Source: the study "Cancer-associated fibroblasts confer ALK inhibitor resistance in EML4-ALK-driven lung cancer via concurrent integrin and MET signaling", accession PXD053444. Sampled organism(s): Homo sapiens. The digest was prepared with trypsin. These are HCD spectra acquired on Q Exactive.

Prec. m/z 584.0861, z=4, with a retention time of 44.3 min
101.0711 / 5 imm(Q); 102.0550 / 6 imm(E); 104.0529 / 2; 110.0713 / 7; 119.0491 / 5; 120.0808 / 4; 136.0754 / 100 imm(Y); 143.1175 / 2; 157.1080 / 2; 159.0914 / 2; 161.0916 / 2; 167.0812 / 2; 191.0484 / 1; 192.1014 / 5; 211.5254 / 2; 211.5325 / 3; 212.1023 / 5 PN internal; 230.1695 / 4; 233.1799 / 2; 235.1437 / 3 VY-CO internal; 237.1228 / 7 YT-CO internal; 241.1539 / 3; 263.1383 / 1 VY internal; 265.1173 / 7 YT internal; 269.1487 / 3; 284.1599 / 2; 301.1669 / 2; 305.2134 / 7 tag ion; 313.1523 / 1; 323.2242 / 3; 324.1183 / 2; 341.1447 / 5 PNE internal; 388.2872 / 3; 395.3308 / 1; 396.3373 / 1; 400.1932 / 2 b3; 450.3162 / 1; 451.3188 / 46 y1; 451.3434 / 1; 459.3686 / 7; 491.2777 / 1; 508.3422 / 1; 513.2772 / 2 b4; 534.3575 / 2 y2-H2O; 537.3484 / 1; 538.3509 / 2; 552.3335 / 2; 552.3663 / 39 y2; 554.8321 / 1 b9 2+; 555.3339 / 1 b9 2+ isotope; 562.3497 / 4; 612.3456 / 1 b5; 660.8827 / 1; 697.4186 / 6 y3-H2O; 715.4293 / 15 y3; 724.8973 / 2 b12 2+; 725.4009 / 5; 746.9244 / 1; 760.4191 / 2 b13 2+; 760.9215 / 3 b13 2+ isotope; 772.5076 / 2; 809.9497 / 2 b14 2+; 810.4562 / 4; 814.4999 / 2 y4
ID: RNELVIRVQPNEAVYTK(+304.21) (very high, 99%)
Mods: a TMTpro tag on K17 | Theoretical neutral mass: 2332.3188 Da | Explained intensity: 73% | Taxon: Homo sapiens | Precursor neutral mass: 2332.315 Da